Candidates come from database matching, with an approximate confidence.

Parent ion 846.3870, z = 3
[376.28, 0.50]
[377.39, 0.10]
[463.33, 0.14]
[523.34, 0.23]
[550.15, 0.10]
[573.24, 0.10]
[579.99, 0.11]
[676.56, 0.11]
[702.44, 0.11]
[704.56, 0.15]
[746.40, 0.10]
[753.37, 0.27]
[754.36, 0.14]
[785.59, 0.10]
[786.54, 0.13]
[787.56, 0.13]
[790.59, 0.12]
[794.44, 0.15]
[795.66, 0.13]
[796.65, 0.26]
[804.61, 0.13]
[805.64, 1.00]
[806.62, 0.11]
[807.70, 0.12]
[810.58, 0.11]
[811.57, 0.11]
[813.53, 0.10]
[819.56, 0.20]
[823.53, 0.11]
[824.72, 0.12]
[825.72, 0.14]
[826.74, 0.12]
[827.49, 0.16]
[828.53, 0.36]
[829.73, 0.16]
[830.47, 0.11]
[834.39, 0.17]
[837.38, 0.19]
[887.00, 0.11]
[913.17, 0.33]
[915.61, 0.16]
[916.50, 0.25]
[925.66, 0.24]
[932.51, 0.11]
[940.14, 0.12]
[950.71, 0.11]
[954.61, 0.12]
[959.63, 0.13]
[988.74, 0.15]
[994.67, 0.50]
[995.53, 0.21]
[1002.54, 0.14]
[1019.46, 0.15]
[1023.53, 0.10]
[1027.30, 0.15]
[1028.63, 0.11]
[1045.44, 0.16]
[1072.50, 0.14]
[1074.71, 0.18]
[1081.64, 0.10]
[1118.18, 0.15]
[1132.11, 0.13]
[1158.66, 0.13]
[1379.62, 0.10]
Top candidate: (+42.01)-MESC(+57.02)YNPGLDGIIEYDDFK(+229.16) (confidence 0.99)
Mods: acetylation on the N-terminus, carbamidomethylation on C4 and a TMT 6/10/11-plex tag on K19 | Calculated monoisotopic mass: 2536.1341 Da | Mass error: +2.0 ppm | Protein: Nuclear factor NF-kappa-B p100 subunit (NFKB2, Q00653) | Species: Homo sapiens | Neutral mass: 2536.139 Da | Order not fixed by the main ion series: M1-E2, N6-P7, G8-I12
What each peak is:
[376.28, 0.50] y1
[377.39, 0.10] y1+i
[463.33, 0.14] unassigned
[523.34, 0.23] y2
[550.15, 0.10] b4
[573.24, 0.10] unassigned
[579.99, 0.11] y7²⁺
[676.56, 0.11] unassigned
[702.44, 0.11] unassigned
[704.56, 0.15] unassigned
[746.40, 0.10] unassigned
[753.37, 0.27] y4
[754.36, 0.14] y4+i
[785.59, 0.10] unassigned
[786.54, 0.13] unassigned
[787.56, 0.13] unassigned
[790.59, 0.12] unassigned
[794.44, 0.15] unassigned
[795.66, 0.13] unassigned
[796.65, 0.26] unassigned
[804.61, 0.13] unassigned
[805.64, 1.00] unassigned
[806.62, 0.11] unassigned
[807.70, 0.12] y12²⁺
[810.58, 0.11] unassigned
[811.57, 0.11] b14²⁺
[813.53, 0.10] unassigned
[819.56, 0.20] unassigned
[823.53, 0.11] unassigned
[824.72, 0.12] unassigned
[825.72, 0.14] unassigned
[826.74, 0.12] unassigned
[827.49, 0.16] unassigned
[828.53, 0.36] unassigned
[829.73, 0.16] unassigned
[830.47, 0.11] unassigned
[834.39, 0.17] unassigned
[837.38, 0.19] unassigned
[887.00, 0.11] unassigned
[913.17, 0.33] y14²⁺
[915.61, 0.16] unassigned
[916.50, 0.25] y5
[925.66, 0.24] unassigned
[932.51, 0.11] unassigned
[940.14, 0.12] unassigned
[950.71, 0.11] unassigned
[954.61, 0.12] unassigned
[959.63, 0.13] unassigned
[988.74, 0.15] unassigned
[994.67, 0.50] y15²⁺
[995.53, 0.21] unassigned
[1002.54, 0.14] unassigned
[1019.46, 0.15] unassigned
[1023.53, 0.10] unassigned
[1027.30, 0.15] unassigned
[1028.63, 0.11] unassigned
[1045.44, 0.16] y6
[1072.50, 0.14] b18-H2O²⁺
[1074.71, 0.18] y16²⁺
[1081.64, 0.10] b18²⁺
[1118.18, 0.15] y17²⁺
[1132.11, 0.13] unassigned
[1158.66, 0.13] y7
[1379.62, 0.10] b12

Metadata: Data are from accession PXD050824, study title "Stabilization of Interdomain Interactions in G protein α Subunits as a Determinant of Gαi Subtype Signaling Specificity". organism=Homo sapiens. The digest was prepared with trypsin. Run on Orbitrap Fusion, fragmented with CID. The fragment scans are low resolution (about ±0.5 m/z).